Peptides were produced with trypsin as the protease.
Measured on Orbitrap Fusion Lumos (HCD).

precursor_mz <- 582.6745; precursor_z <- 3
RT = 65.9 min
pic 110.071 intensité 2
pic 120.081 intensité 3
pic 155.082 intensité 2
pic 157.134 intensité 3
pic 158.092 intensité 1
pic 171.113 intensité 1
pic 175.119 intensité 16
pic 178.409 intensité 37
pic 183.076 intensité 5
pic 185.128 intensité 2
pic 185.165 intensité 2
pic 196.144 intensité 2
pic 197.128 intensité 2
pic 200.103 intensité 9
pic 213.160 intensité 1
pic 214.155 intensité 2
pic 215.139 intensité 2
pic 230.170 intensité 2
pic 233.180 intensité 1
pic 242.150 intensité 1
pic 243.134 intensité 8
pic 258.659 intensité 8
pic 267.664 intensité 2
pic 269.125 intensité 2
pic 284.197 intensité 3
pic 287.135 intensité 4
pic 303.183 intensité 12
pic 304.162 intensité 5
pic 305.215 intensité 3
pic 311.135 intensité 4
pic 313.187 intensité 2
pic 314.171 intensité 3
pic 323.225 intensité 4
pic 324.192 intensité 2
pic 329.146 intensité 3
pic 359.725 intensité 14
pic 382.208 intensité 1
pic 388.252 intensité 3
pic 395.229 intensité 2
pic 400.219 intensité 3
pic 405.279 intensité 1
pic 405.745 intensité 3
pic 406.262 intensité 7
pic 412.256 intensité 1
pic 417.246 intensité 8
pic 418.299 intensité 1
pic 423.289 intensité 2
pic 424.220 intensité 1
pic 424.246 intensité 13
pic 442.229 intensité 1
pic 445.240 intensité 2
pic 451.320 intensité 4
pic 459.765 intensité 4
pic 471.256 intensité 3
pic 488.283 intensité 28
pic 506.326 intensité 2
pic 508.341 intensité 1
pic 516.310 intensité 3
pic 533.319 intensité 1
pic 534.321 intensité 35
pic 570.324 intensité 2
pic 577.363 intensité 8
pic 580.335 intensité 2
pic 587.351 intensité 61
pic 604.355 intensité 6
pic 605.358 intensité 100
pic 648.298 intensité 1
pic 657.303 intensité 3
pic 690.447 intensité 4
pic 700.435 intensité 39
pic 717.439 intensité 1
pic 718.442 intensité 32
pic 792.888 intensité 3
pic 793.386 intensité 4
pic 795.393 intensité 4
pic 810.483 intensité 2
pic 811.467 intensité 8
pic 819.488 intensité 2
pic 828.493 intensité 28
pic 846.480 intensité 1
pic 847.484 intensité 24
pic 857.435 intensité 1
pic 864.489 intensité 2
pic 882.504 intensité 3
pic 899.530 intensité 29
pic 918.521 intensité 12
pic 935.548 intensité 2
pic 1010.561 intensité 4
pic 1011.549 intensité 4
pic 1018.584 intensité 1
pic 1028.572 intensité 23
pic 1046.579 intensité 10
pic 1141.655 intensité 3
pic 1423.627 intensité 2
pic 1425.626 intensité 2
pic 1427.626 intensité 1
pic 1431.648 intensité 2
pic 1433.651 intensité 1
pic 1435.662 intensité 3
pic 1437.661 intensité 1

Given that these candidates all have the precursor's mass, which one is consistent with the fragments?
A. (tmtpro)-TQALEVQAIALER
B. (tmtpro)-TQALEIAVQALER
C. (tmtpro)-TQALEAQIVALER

Candidate C. How many b and y ions match? 12 for A, 12 for B and 17 for C.

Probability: 99%
Fragment annotation: 175.119 y1, 304.162 y2, 417.246 y3, 488.283 y4, 587.351 y5, 700.435 y6, 828.493 y7, 899.530 y8, 1028.572 y9, 1141.655 y10, 406.262 b1, 534.321 b2, 605.358 b3, 718.442 b4, 847.484 b5, 918.521 b6, 1046.579 b7, 158.092 y1-NH3, 287.135 y2-NH3, 400.219 y3-NH3, 471.256 y4-NH3, 570.324 y5-NH3, 810.483 y7-H2O, 811.467 y7-NH3, 405.745 y7-H2O(2+), 882.504 y8-NH3, 1010.561 y9-H2O, 1011.549 y9-NH3, 516.310 b2-H2O, 506.326 a2, 577.363 a3, 690.447 a4, 819.488 a5, 1018.584 a7, 157.134 int(AL-CO), 171.113 int(VA), 185.128 int(AL), 185.165 int(IV-CO), 200.103 int(QA), 213.160 int(IV), 214.155 int(QI-CO), 215.139 int(LE-CO), 242.150 int(QI), 243.134 int(LE), 284.197 int(IVA), 311.135 int(EAQ-H2O), 313.187 int(QAL), 314.171 int(ALE), 329.146 int(EAQ), 412.256 int(AQIV), 442.229 int(QALE), 305.215 whole tag